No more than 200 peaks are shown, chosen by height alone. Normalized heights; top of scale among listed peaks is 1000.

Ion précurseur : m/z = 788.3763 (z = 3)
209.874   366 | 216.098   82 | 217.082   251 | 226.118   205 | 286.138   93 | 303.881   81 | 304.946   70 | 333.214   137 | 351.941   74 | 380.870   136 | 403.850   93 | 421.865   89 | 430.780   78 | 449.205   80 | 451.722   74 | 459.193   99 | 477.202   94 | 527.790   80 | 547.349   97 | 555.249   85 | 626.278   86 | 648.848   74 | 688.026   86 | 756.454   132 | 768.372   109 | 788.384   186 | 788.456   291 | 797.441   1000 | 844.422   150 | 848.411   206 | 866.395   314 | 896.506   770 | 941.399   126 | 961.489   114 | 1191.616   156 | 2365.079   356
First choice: TDYPQSQNASNNFVSYTLSVK (90%)
PTMs: none
Calculated monoisotopic mass: 2362.1077 Da
Precursor mass error: -0.3 ppm
Intensity explained: 44%
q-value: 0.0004
Protein's organism: Nitrososphaera viennensis
Measured neutral mass: 2362.107 Da
Order taken from the database: T1-D2, Y3-P4, Q5-F13, S15-Y16, T17-L18, S19-K21
Identified fragments:
797.441	y7
896.506	y8
217.082	b2
226.118	internal-PQ
333.214	y3
459.193	b4-H2O
547.349	y5
477.202	b4
555.249	internal-PQSQN
216.098	internal-QS
449.205	a4

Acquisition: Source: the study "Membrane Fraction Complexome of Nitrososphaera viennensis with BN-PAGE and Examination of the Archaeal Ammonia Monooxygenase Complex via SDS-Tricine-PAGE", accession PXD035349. The sample was taken from Nitrososphaera viennensis EN76. The study characterises the membrane protein complexes of the ammonia-oxidizing archaeon Nitrososphaera viennensis to determine the subunit composition of the ammonia monooxygenase (AMO) complex. Membrane proteins from bioreactor-grown cells were separated by blue native PAGE, and gel bands were analysed by proteomics. The main AMO band was further resolved by SDS-Tricine-PAGE, and an AmoC band was digested with trypsin, chymotrypsin or GluC to distinguish AmoC homologs. Experimental condition: strain: EN76; material: membrane fraction; medium: freshwater medium with ammonium chloride and pyruvate; setting: continuous bioreactor culture; extract: n-dodecyl-beta-D-maltoside solubilised membrane proteins, gel bands. Cleavage enzyme: trypsin. Instrument for these spectra: Q Exactive HF. Multiply charged fragments may be listed at their singly charged m/z, since the data were charge-deconvoluted.